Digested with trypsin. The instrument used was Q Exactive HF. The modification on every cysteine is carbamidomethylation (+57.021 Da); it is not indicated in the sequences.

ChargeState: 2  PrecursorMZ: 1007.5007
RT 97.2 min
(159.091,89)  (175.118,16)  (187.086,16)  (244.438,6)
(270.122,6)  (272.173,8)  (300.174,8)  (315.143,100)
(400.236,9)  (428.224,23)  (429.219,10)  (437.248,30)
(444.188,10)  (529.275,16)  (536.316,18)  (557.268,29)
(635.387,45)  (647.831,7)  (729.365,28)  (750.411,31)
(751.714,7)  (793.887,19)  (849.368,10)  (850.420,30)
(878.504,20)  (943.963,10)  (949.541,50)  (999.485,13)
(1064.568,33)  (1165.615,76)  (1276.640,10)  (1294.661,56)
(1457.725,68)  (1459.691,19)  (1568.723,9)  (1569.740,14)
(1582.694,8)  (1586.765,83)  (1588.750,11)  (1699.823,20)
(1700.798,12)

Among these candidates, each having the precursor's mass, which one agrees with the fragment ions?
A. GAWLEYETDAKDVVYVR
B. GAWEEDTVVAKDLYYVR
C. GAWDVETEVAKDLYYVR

A fits best. Matching b and y ions: 20 for A, 6 for B and 5 for C.

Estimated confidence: firm
Labelled peaks:
159.091	immonium W
175.118	y1
315.143	b3
400.236	a4
428.224	b4
437.248	y3
529.275	a5
536.316	y4
557.268	b5
635.387	y5
647.831	y11^2
729.365	y12^2
750.411	y6
793.887	y13^2
849.368	b7
850.420	y14^2
878.504	y7
949.541	y8
1064.568	y9
1165.615	y10
1276.640	y11-H2O
1294.661	y11
1457.725	y12
1569.740	y13-NH3
1586.765	y13